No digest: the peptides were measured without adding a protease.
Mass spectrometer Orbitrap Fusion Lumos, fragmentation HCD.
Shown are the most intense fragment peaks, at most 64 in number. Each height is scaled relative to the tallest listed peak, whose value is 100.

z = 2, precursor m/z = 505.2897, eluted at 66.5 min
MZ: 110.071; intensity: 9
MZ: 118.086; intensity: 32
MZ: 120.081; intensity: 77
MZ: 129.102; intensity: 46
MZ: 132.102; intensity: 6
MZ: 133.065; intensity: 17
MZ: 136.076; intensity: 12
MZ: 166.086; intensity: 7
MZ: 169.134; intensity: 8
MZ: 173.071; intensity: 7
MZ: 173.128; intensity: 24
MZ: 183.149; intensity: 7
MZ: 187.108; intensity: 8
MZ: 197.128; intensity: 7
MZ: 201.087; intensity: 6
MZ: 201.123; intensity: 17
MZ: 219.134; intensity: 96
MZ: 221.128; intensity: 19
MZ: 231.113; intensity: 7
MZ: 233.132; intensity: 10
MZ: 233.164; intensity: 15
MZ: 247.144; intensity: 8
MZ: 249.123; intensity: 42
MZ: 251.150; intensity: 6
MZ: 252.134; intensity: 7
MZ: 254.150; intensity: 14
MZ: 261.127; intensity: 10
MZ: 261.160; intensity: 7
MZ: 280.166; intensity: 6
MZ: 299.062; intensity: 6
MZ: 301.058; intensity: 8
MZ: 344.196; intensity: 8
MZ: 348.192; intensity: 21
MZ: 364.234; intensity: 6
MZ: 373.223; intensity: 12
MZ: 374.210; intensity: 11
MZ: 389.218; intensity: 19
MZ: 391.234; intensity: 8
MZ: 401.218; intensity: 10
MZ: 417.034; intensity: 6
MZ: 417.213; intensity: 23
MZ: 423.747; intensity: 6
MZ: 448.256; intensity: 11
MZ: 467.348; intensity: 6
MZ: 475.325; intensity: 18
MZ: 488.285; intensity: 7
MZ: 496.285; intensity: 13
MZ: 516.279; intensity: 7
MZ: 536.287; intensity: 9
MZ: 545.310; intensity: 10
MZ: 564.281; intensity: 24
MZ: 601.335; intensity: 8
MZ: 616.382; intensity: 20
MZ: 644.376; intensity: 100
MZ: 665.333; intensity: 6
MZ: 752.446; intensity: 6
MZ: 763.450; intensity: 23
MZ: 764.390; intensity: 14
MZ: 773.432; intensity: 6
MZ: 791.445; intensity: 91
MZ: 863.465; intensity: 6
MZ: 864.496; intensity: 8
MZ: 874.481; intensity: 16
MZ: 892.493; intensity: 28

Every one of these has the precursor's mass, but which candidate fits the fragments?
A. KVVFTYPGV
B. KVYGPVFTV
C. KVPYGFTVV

The answer is B.

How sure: confident
What each peak is: y1 +V = 118.086 | y2 +T = 219.134 | b3 +KVY = 391.234 | b4 +G = 448.256 | b5 +P = 545.310 | b6 +V = 644.376 | b7 +F = 791.445 | b8 +T = 892.493 | y2-H2O = 201.123 | y3-H2O = 348.192 | y6-H2O = 601.335 | y8-H2O = 863.465 | b3-H2O = 373.223 | b3-NH3 = 374.210 | b7-H2O = 773.432 | b8-H2O = 874.481 | a6 = 616.382 | a7 = 763.450 | a8 = 864.496 | p-H2O²⁺ = 496.285 | internal PV-CO = 169.134 | internal PV = 197.128 | internal FT-CO = 221.128 | internal FT-H2O = 231.113 | internal VF = 247.144 | internal FT = 249.123 | internal GPV = 254.150 | internal PVF = 344.196 | internal GPVF = 401.218 | internal VYGP = 417.213 | Imm-F = 120.081 | Imm-Y = 136.076